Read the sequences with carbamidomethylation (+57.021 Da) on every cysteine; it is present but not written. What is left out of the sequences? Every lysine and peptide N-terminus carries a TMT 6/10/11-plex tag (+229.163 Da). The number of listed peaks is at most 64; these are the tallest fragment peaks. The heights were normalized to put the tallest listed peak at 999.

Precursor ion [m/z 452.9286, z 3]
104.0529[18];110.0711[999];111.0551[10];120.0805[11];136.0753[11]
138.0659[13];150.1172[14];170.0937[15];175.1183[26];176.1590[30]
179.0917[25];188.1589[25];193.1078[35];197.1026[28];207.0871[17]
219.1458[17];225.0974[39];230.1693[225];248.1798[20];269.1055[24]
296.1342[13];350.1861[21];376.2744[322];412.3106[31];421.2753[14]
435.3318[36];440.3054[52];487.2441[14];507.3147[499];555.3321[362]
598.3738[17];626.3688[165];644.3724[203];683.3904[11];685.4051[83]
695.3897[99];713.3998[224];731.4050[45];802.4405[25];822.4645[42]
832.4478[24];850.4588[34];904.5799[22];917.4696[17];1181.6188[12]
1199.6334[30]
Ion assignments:
* 376.2744 = y1 +K
* 507.3147 = y2 +M
* 644.3724 = y3 +H
* 731.4050 = y4 +S
* 802.4405 = y5 +A
* 917.4696 = y6 +D
* 440.3054 = b2 +PL
* 555.3321 = b3 +D
* 626.3688 = b4 +A
* 713.3998 = b5 +S
* 850.4588 = b6 +H
* 695.3897 = b5-H2O
* 832.4478 = b6-H2O
* 412.3106 = a2
* 598.3738 = a4
* 685.4051 = a5
* 822.4645 = a6
* 197.1026 = internal SH-CO
* 207.0871 = internal SH-H2O
* 225.0974 = internal SH
* 269.1055 = internal HM
* 296.1342 = internal ASH
* 104.0529 = M immonium
* 110.0711 = H immonium
* 230.1693 = tag ion
Rank 1: PLDASHMK
How sure: very strong, 99%
Competing matches: -
Modifications: only the fixed ones; Molecular formula: C54[13C]8H103N13[15N]2O16S; Precursor mass error: +0.2 ppm; Share of listed intensity explained: 90%; Bonds covered: 6 of 7; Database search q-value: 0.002; Species: Nematostella vectensis; Order not fixed by the main ion series: P1-L2

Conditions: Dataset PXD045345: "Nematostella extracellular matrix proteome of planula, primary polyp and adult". The sample was obtained from Nematostella vectensis. Conditions of this sample: material: decellularized mesoglea (extracellular matrix). Digestion enzyme: trypsin. Tandem mass spectra were obtained on Q Exactive.